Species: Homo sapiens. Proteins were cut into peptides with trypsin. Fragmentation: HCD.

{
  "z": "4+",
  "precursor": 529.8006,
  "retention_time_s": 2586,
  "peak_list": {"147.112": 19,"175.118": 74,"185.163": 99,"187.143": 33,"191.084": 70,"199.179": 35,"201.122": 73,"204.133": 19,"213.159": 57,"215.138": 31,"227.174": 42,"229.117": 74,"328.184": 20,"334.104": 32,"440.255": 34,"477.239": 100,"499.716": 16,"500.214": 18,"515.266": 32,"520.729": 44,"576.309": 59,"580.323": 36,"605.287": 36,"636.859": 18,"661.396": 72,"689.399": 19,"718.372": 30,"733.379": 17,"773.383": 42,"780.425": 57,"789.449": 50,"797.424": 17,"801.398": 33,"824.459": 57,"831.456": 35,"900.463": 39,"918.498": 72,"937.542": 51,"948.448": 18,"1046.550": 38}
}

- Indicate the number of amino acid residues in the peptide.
  A total of 18 residues.

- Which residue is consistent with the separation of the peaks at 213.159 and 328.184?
  For a gap of 115.025, the match is aspartate (D), with residue mass 115.027.

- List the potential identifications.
  VLDTKWTLLQEQGTKTVR
Certainty: 0.99
Also possible: none

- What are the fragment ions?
  175.118 [y1], 661.396 [y6], 789.449 [y7], 918.498 [y8], 1046.550 [y9], 580.323 [y10 2+], 636.859 [y11 2+], 780.425 [y13 2+], 213.159 [b2], 328.184 [b3], 515.266 [y9-NH3 2+], 185.163 [a2]

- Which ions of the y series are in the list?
  y1, y6, y7, y8, y9, y10, y11 and y13.